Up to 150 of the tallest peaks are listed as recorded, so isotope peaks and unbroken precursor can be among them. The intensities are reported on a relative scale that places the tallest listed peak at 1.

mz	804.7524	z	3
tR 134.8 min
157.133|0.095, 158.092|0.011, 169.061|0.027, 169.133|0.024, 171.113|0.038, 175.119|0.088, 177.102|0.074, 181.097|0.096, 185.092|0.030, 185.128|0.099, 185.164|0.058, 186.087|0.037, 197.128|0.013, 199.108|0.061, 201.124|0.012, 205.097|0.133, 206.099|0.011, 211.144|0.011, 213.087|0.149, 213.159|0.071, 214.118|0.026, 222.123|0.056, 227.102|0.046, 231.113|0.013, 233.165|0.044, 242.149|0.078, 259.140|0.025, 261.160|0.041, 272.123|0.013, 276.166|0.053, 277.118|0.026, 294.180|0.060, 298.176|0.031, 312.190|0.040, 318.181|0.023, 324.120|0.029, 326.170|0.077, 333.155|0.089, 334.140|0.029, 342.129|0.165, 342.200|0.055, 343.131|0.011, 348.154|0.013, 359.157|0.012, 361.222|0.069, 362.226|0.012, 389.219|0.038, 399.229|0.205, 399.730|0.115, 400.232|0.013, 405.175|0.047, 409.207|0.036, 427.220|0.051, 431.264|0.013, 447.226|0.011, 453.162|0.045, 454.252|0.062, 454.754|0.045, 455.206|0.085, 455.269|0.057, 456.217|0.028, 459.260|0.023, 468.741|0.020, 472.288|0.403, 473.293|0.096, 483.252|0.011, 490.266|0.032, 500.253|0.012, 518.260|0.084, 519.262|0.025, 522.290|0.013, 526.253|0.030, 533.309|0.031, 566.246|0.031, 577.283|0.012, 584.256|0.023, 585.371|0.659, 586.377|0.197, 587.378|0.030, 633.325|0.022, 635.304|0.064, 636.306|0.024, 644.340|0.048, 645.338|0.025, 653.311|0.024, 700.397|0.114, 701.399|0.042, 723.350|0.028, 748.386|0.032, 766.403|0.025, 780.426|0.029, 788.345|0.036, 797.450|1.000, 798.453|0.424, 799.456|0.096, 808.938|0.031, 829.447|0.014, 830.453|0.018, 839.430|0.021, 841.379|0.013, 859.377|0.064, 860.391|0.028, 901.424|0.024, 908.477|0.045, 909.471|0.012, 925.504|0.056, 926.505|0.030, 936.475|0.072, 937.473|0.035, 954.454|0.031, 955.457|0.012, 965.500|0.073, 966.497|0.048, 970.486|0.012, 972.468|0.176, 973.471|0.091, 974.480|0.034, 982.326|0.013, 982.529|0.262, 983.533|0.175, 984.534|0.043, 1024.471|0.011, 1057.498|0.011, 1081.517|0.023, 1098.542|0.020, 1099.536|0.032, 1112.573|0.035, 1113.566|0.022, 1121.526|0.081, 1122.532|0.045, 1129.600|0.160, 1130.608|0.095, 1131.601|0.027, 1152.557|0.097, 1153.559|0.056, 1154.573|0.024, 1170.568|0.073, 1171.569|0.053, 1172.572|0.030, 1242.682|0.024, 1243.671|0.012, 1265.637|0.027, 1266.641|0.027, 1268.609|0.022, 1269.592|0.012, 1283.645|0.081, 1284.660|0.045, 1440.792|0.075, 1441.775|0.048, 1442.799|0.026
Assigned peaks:
y1 +R 175.119
y2 +T 276.166
y4 +PV 472.288
y5 +L 585.371
y6 +D 700.397
y7 +P 797.450
y7(2+) 399.229
y8 +Q 925.504
y9 +G 982.529
y10 +F 1129.600
y11 +L 1242.682
y13 +PT 1440.792
b2 +AL 185.128
b3 +G 242.149
b4 +F 389.219
b5 +E 518.260
b8 +PED 859.377
b9 +L 972.468
b11 +PT 1170.568
b12 +L 1283.645
y1-NH3 158.092
y2-NH3 259.140
y7-NH3 780.426
y8-NH3 908.477
y8-H2O(2+) 454.252
y9-NH3 965.500
y9-NH3(2+) 483.252
y10-NH3 1112.573
b5-H2O 500.253
b8-H2O 841.379
b9-H2O 954.454
b11-H2O 1152.557
b12-H2O 1265.637
a2 157.133
a4 361.222
a5 490.266
internal PV-CO 169.133
internal LG 171.113
internal GF-CO 177.102
internal PT-H2O 181.097
internal PD-CO 185.092
internal GQ 186.087
internal PV 197.128
internal PT 199.108
internal VT 201.124
internal GF 205.097
internal LP 211.144
internal PD 213.087
internal EP 227.102
internal LF-CO 233.165
internal LF 261.160
internal FE 277.118
internal LPT-H2O 294.180
internal PVT 298.176
internal LPT 312.190
internal LGF 318.181
internal PED-H2O 324.120
internal DLP 326.170
internal FGQ 333.155
internal GFE 334.140
internal PED 342.129
internal DLPT 427.220
internal LGFE 447.226
internal PTLF 459.260
internal PDLPV 522.290
internal PTLFGQ 644.340
internal PEDLPT 653.311
internal GF 13C 206.099
internal PED 13C 343.131
a4 13C 362.226
y7(2+) 13C 399.730
y7(2+) 13C2 400.232
y8-H2O(2+) 13C 454.754
y4 13C 473.293
b5 13C 519.262
y5 13C 586.377
y5 13C2 587.378
internal PTLFGQ 13C 645.338
y6 13C 701.399
y7 13C 798.453
y7 13C2 799.456
y8 13C 926.505
b9-H2O 13C 955.457
y9-NH3 13C 966.497
b9 13C 973.471
b9 13C2 974.480
y9 13C 983.533
y9 13C2 984.534
y10 13C 1130.608
y10 13C2 1131.601
b11-H2O 13C 1153.559
b11 13C 1171.569
b11 13C2 1172.572
b12-H2O 13C 1266.641
Possible sequences: {"ALGFEPEDLPTLFGQPDLPVTR": "very high"}
Mass error: -0.8 ppm; Share of listed intensity explained: 82%; Protein: Glutamate synthase, small subunit (gltD, Q5LLZ4); Residues: 398-419

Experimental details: Organisms in this study: Alteromonas macleodii and Ruegeria pomeroyi DSS-3. Sample conditions: strain: DSS-3; material: cells; medium: acetate. Digest: trypsin. Measured on Orbitrap Fusion.